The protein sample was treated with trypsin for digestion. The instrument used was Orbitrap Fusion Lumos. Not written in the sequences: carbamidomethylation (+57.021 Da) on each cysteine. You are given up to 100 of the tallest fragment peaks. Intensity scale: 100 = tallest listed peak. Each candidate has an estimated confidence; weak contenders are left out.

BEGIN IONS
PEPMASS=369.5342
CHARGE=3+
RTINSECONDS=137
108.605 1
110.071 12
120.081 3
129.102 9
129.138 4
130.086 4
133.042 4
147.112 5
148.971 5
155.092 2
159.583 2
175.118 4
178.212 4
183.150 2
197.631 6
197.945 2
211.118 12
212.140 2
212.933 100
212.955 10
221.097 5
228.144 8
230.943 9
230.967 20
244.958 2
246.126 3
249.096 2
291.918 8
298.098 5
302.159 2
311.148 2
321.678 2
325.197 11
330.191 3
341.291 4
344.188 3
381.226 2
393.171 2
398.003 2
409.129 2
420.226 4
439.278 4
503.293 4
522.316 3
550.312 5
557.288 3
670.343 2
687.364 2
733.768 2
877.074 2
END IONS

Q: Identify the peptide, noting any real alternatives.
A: ARPPQHCLK
Probability correct: 99%
Other possibilities: none close

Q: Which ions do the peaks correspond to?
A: 110.071: H immonium; 211.118: b2-NH3; 325.197: b3; 129.102: y1-H2O; 228.144: b2; 147.112: y1; 550.312: b5; 133.042: C(cam) immonium; 130.086: y1-NH3; 420.226: y3; 522.316: a5; 344.188: b6++; 557.288: y4; 687.364: b6; 670.343: b6-NH3

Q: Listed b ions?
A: b2, b3, b5 and b6.

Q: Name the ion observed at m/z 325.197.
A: The ion at m/z 325.197 is b3, corresponding to the first 3 residues (ARP), charge 1+.